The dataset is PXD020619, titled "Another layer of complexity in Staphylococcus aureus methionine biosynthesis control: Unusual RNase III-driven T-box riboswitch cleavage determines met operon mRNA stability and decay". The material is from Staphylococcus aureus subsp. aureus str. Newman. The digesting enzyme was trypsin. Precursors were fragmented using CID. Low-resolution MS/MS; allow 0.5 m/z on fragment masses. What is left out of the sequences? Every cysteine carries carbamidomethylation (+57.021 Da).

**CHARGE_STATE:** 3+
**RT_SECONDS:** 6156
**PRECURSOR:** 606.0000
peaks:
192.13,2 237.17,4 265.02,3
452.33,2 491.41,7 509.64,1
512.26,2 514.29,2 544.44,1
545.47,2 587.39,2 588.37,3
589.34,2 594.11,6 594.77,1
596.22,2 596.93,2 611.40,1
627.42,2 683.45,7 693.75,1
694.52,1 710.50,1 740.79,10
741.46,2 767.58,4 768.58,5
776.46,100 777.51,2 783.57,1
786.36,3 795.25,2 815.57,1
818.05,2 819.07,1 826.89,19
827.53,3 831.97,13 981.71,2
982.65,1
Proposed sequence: YTADYLADK[Label:13C(6)15N(2)]GVVPFLK[Label:13C(6)15N(2)]
ID confidence: very strong, 99%
PTMs: a heavy SILAC label on K9 and a heavy SILAC label on K16
Molecular formula: C74[13C]12H130N14[15N]4O24
Precursor mass error: -0.4 ppm
Matched intensity: 64%
Cleavages seen: 5 of 15
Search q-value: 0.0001
From protein: Fructose-bisphosphate aldolase class 1 (fda, A6QK93)
Organism: Staphylococcus aureus
Precursor neutral mass: 1814.978 Da
Stretches of unproven order: Y5-V12, P13-K16
Peak annotations: y4 512.26; y12 2+ 683.45; y13 2+ 740.79; y14 2+ 776.46; y15 2+ 826.89; b2 265.02; b5-H2O 596.22; a2 237.17